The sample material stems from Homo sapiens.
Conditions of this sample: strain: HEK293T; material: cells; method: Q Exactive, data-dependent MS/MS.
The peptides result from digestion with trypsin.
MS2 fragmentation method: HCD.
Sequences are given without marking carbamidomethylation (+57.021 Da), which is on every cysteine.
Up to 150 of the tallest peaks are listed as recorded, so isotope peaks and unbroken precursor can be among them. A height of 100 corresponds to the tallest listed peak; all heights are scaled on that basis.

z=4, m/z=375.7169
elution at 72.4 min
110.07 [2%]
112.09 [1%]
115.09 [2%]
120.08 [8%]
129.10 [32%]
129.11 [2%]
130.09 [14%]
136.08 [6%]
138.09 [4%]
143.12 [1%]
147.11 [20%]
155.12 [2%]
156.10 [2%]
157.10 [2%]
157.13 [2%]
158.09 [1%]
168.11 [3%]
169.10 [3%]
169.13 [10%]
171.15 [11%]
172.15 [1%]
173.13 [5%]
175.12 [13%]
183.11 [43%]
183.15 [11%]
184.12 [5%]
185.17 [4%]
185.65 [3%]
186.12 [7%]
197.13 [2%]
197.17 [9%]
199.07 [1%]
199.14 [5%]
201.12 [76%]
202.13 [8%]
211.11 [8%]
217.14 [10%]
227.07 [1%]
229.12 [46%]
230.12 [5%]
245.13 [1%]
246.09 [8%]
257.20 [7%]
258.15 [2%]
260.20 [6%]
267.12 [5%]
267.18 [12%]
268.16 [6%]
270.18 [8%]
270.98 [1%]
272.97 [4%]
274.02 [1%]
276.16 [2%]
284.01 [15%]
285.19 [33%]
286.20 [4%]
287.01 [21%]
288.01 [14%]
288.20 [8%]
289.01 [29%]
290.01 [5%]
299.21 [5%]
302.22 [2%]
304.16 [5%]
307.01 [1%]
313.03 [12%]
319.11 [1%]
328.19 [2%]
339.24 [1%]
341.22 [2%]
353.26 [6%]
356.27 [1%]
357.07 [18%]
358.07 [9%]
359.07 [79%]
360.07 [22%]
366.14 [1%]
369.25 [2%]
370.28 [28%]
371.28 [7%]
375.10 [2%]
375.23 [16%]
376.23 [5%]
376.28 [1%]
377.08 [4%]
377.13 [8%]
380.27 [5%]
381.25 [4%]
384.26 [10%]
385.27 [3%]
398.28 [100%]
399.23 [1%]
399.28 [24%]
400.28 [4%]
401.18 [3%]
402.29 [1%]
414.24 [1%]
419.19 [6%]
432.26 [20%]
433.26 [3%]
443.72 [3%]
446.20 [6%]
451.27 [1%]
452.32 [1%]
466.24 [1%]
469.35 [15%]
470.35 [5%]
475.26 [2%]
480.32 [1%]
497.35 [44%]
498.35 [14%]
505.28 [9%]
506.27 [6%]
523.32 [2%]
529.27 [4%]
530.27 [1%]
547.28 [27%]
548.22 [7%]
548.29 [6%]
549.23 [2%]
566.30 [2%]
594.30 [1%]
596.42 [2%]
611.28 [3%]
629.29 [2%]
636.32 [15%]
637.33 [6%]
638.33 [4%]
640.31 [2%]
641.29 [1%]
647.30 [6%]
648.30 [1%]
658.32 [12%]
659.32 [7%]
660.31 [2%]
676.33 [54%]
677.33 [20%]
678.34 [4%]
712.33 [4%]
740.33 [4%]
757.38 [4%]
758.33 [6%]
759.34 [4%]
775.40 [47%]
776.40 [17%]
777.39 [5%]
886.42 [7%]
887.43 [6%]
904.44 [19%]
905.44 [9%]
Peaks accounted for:
147.11	y1 +K
276.16	y2 +E
432.26	y3 +R
547.28	y4 +D
676.33	y5 +E
775.40	y6 +V
904.44	y7 +E
186.12	b2 +KG
285.19	b3 +V
398.28	b4 +I
497.35	b5 +V
596.42	b6 +V
129.10	y1-18
130.09	y1-17
258.15	y2-18
414.24	y3-18
529.27	y4-18
658.32	y5-18
757.38	y6-18
443.72	y7-18^2
168.11	b2-18
169.10	b2-17
267.18	b3-18
268.16	b3-17
380.27	b4-18
381.25	b4-17
480.32	b5-17
257.20	a3
370.28	a4
469.35	a5
270.18	internal GVI
328.19	internal VVE
369.25	internal GVIV
401.18	internal EDR
112.09	R-17 immonium
286.20	b3+i
371.28	a4+i
399.28	b4+i
400.28	b4+2i
433.26	y3+i
470.35	a5+i
498.35	b5+i
530.27	y4-18+i
548.29	y4+i
659.32	y5-18+i
660.31	y5-18+2i
677.33	y5+i
678.34	y5+2i
776.40	y6+i
905.44	y7+i
Best match: KGVIVVEVEDREK
Match probability: 99%
Close rivals: -
Modifications: none | Calculated mass: 1498.8355 Da | Mass error: +2.0 ppm | Bonds covered: 11 of 12 | Species: Homo sapiens | Observed mass: 1498.838 Da | Stretches of unproven order: K1-G2